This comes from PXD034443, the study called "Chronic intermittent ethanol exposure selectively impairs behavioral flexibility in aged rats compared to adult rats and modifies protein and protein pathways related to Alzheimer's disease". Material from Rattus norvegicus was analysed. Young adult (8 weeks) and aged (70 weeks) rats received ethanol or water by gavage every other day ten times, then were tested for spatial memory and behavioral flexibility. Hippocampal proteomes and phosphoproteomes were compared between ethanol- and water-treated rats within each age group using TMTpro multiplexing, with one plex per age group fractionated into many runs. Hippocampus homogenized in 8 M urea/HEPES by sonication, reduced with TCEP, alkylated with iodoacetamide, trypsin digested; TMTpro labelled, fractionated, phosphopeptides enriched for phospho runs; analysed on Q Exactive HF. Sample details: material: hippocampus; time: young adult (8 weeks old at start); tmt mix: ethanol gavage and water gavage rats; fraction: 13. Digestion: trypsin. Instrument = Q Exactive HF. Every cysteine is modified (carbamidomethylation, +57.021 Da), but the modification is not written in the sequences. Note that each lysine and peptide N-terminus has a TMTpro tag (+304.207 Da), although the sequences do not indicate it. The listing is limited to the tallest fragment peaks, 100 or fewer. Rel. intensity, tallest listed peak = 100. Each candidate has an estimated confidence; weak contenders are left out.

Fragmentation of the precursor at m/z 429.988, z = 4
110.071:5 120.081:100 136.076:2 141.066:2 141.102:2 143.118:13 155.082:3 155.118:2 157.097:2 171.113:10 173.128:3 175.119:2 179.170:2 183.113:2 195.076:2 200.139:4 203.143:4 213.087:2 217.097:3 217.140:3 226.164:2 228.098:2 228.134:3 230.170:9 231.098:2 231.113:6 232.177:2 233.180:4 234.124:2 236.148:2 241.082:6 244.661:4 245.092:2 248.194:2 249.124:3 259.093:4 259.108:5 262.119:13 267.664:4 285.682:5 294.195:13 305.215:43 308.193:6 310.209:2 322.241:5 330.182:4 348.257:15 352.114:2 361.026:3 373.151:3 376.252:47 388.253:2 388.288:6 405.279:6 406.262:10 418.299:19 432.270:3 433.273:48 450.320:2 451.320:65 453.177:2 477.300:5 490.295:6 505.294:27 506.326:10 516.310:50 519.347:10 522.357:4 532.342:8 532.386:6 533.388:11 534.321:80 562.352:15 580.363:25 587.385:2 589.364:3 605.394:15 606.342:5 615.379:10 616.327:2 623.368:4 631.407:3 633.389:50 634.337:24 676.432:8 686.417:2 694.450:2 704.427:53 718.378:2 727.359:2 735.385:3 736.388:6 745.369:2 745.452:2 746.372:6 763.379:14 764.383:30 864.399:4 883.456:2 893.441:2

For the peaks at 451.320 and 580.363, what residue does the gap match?
A difference of 129.043 is observed; it matches glutamate (E), residue mass 129.043.

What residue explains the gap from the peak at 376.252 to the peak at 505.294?
The spacing comes out at 129.042. That corresponds to glutamate (E), residue mass 129.043.

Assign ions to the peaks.
451.320 = y1 +K; 226.164 = y1(2+); 580.363 = y2 +E; 376.252 = b1 +A; 505.294 = b2 +E; 634.337 = b3 +E; 763.379 = b4 +E; 562.352 = y2-H2O; 616.327 = b3-H2O; 745.369 = b4-H2O; 348.257 = a1; 477.300 = a2; 606.342 = a3; 735.385 = a4; 120.081 = Imm-F; 305.215 = whole tag

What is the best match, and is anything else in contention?
AEEEFNIEK
Conf.: 99%

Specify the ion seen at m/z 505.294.
Ion b2 is the peak at m/z 505.294: the first 2 residues (AE), charge 1+.